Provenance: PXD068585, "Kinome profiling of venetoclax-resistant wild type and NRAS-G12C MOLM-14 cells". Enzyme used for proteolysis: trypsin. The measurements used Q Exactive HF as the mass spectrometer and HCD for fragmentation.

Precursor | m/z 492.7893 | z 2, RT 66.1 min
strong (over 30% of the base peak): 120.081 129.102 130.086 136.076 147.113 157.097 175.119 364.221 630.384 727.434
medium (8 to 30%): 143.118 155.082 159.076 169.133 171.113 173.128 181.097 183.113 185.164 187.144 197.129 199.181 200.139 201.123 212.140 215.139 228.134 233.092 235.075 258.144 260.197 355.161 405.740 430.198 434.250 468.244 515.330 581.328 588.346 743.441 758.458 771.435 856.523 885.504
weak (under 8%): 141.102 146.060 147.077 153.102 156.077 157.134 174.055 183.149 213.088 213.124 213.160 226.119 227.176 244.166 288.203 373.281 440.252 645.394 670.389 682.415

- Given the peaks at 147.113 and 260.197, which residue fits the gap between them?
  Here the gap is 113.084, a match for leucine or isoleucine (L/I) with its residue mass of 113.084.

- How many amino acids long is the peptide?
  10 residues.

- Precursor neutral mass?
  Neutral mass = 2 × (m/z − 1.00728) = 983.564 Da.

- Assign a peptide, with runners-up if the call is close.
  VGTPGAELLK, probability 99%

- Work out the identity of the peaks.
  147.113 y1+
260.197 y2+
373.281 y3+
630.384 y6+
727.434 y7+
364.221 y7++
885.504 y9+
157.097 b2+
258.144 b3+
130.086 y1-NH3+
405.740 y8-H2O++
434.250 y9-H2O++
129.102 a2+
155.082 internal PG
159.076 internal GT
199.181 internal LL-CO
226.119 internal PGA
227.176 internal LL
355.161 internal PGAE
468.244 internal PGAEL
581.328 internal PGAELL

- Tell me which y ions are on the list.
  y1, y2, y3, y6, y7 and y9.